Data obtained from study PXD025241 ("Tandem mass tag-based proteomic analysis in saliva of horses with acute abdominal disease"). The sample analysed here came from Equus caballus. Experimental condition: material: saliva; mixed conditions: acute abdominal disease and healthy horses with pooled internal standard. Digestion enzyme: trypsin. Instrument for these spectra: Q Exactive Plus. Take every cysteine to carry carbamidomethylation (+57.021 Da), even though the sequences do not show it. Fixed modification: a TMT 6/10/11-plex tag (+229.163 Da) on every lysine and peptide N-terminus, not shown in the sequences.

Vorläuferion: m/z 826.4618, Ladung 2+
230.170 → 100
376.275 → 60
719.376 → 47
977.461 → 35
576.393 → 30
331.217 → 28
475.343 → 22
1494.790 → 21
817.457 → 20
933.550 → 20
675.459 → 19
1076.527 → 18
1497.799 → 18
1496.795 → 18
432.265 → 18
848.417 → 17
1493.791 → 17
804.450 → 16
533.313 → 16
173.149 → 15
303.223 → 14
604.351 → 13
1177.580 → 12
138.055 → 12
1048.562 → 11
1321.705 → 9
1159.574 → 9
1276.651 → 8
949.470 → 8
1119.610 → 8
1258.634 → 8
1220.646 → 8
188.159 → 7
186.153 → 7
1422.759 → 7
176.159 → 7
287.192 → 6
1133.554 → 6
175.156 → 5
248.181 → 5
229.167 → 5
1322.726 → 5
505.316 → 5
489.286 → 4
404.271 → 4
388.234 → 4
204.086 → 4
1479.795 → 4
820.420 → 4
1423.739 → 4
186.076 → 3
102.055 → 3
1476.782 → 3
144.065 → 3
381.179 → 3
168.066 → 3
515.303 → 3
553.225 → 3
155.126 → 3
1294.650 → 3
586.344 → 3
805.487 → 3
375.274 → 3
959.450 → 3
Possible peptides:
#1 TTTADEEVTVK [confident, 99%]
Elemental formula: C65[13C]8H124N14[15N]2O26 | Error: +0.5 ppm | Backbone bonds with an ion: 10 of 10 | Source protein: Prolactin-inducible protein homolog (PIP, F6V6R7) | Protein's organism: Equus caballus | Precursor neutral mass: 1650.909 Da | Residues the ladder does not order: none
Fragment ions: 376.275 y1 | 475.343 y2 | 576.393 y3 | 675.459 y4 | 933.550 y6 | 1048.562 y7 | 1119.610 y8 | 1220.646 y9 | 1321.705 y10 | 331.217 b1 | 432.265 b2 | 533.313 b3 | 604.351 b4 | 719.376 b5 | 848.417 b6 | 977.461 b7 | 1076.527 b8 | 1177.580 b9 | 1276.651 b10 | 515.303 b3-H2O | 586.344 b4-H2O | 959.450 b7-H2O | 1159.574 b9-H2O | 1258.634 b10-H2O | 303.223 a1 | 404.271 a2 | 505.316 a3 | 820.420 a6 | 949.470 a7 | 817.457 parent-H2O++ | 102.055 immonium E | 230.170 whole tag